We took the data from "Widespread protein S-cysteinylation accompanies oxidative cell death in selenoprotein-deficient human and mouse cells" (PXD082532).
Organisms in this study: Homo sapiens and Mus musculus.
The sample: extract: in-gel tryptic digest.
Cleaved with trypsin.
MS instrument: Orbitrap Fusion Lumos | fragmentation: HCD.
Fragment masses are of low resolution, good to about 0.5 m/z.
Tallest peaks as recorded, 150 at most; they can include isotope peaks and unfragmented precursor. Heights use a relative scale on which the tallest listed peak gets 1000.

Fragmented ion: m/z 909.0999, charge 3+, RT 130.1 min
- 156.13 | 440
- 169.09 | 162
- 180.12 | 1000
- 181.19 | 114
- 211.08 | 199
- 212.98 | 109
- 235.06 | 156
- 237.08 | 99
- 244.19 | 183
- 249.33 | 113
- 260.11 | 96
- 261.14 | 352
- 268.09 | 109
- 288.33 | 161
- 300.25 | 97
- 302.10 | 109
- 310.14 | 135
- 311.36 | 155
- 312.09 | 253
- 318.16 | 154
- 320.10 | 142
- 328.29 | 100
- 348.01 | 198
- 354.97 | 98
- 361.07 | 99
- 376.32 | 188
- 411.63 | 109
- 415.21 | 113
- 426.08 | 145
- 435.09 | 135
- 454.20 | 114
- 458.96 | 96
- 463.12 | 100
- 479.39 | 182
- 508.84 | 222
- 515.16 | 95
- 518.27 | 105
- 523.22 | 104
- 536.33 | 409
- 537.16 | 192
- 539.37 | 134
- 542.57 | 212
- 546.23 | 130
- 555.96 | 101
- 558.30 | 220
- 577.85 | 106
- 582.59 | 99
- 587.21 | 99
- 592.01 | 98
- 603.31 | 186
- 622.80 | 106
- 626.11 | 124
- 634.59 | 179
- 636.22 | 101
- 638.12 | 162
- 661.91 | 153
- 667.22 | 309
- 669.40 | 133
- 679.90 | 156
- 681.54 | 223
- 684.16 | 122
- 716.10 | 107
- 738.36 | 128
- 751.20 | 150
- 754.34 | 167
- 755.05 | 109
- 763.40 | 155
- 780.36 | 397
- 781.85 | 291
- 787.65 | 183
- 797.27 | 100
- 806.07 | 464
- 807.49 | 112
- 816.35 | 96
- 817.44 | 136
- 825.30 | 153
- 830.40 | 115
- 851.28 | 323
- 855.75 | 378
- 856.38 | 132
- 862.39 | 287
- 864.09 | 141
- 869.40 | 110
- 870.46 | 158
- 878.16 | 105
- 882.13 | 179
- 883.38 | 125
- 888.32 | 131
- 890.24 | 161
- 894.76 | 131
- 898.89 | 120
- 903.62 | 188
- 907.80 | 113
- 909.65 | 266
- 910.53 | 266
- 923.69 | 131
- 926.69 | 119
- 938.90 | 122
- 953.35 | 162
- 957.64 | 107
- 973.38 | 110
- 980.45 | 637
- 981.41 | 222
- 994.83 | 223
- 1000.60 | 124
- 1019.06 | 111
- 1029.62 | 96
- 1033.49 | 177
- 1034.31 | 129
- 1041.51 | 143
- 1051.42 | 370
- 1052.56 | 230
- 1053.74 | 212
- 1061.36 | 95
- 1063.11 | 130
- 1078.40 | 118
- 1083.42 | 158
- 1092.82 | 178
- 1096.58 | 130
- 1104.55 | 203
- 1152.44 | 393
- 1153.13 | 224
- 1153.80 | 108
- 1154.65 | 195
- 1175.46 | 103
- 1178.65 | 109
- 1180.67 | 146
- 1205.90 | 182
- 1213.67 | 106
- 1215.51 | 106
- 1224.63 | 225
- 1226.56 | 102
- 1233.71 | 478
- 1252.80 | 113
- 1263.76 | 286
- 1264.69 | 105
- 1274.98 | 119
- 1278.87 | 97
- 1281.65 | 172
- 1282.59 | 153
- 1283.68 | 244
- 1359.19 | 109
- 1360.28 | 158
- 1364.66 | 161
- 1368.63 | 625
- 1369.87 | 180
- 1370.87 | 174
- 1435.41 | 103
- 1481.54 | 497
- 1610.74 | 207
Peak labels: 156.13: y1+, 261.14: b2+, 320.10: a3+, 328.29: y3+, 348.01: b3+, 536.33: y5+, 537.16: y5+ 13C, 667.22: y6+, 780.36: y7+, 806.07: y15++, 851.28: b8-H2O+, 855.75: y16++, 869.40: b8+, 973.38: b18++, 980.45: y9+, 981.41: y9+ 13C, 1051.42: y10+, 1052.56: y10+ 13C, 1096.58: y20++, 1152.44: y11+, 1281.65: y12+, 1282.59: y12+ 13C, 1368.63: y13+, 1481.54: y14+, 1610.74: y15+
ID: IM(+15.99)SGESTFFVELSETASILMHATAH (99%)
Monoisotopic mass: 2724.2775 Da
Precursor error: +0.1 ppm
Matched intensity: 28%
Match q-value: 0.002
Protein: DNA mismatch repair protein Msh6 (MSH6, P52701)
Residues: 1183-1207
Residues whose order the peaks leave open: I1-M2, G4-E5, S6-F8, S17-I18, H21-A22, T23-A24